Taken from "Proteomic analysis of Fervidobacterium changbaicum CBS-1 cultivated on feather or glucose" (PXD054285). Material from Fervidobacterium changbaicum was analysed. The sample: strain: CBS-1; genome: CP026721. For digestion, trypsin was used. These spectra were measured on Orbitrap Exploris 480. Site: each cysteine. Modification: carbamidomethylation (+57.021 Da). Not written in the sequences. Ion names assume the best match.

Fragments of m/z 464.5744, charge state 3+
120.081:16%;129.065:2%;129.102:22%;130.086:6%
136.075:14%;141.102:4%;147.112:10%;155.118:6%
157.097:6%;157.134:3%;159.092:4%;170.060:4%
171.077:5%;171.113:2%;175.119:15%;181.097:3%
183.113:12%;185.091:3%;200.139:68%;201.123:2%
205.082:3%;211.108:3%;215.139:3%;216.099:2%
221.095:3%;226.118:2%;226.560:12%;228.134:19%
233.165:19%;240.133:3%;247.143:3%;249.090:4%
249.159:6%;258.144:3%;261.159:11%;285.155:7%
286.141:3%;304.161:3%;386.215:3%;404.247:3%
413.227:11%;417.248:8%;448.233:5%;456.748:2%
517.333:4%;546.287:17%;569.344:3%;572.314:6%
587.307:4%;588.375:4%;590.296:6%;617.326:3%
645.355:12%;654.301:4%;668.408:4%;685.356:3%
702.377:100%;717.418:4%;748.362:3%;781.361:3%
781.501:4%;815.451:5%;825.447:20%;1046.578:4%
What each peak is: y1-H2O at 129.102 | y1-NH3 at 130.086 | y1 at 147.112 | b2-CH4SO at 185.091 | a2 at 221.095 | b2 at 249.090 | y2-H2O at 258.144 | y3 at 404.247 | y4 at 517.333 | y10^2 at 572.314 | y5 at 588.375 | y6 at 717.418 | y9 at 1046.578
Plausible peptides:
1. M[+15.9949]TPSELEALKEK, probability 90%
Formula: C59H102N14O22S
Calculated mass: 1390.7014 Da
Bonds covered: 7 of 11
From protein: ABC transporter permease (CBS1_10000, A0ABX5QU59)
Position in protein: 48-59
Apparently also in the isolation window: NLGVEIER, charge 2, m/z 465.26; its peaks: y1 at 175.119 | b2 at 228.134 | b3 at 285.155 | y2 at 304.161 | y3 at 417.248 | y4 at 546.287 | y5 at 645.355 | y6 at 702.377